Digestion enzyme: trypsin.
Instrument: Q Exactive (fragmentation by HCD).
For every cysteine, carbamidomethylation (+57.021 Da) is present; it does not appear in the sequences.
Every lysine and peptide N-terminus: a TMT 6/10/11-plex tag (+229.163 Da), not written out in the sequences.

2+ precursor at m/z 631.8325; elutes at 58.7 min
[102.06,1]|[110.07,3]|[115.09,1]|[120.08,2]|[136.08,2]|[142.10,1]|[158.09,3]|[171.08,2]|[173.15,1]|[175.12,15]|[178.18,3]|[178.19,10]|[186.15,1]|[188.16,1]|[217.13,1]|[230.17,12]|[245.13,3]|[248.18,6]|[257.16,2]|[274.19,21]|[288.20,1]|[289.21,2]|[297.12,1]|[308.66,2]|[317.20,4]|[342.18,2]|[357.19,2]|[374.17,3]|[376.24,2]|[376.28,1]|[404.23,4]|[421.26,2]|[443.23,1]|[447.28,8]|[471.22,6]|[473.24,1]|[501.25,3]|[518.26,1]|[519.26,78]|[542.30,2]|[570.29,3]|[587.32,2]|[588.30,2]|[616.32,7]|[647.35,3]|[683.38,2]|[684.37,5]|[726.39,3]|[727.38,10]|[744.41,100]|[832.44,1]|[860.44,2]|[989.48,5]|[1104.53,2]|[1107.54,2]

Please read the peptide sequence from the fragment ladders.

Precursor m/z 631.8325, charge 2+, neutral mass 1261.650 Da.

y ions read from the C-terminal end; the starting point is water plus a proton (19.018):
y1 175.12: +156.10 = R
y2 274.19: +99.07 = V
y(n) 647.35: +373.16 = an unresolved gap
y(n) 744.41: +97.06 = P
Last y -> MH+ (whole peptide): 518.25 = a gap that may be C(+57.02) + E, after taking off the terminal +229.16 (this step gives no order)

In the b series, reading runs from the N-terminus and begins at a proton (1.007):
b1 317.20: +316.19 = S with the terminal +229.16
b2 404.23: +87.03 = S
b3 519.26: +115.03 = D
b4 616.32: +97.06 = P
b6 860.44: +244.12 = a gap that may be F + P, or L/I + M (this step gives no order)
b7 989.48: +129.04 = E
Whole peptide (MH+, less water) minus the last b ion: 255.17 = a gap that may be R + V (this step gives no order)

What the steps support is SSDP[244.12]EVR; they leave the rest open.

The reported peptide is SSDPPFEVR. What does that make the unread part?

- PF: calculated 244.121, observed 244.12
Total: 1261.651 Da calculated, 1261.650 Da from the precursor.

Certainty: near certain, 99%
Fragment matches:
Imm-E	102.06
Imm-F	120.08
y1-NH3	158.09
y1	175.12
internal PF-CO	217.13
cleaved tag	230.17
internal PF	245.13
y2-NH3	257.16
y2	274.19
a1	289.21
b1	317.20
internal PPF	342.18
internal PFE	374.17
a2	376.24
b2	404.23
internal PPFE	471.22
internal PFEV	473.24
b3-H2O	501.25
b3	519.26
internal PPFEV	570.29
b4	616.32
y5	647.35
y6-H2O	726.39
y6-NH3	727.38
y6	744.41
a6	832.44
b6	860.44
b7	989.48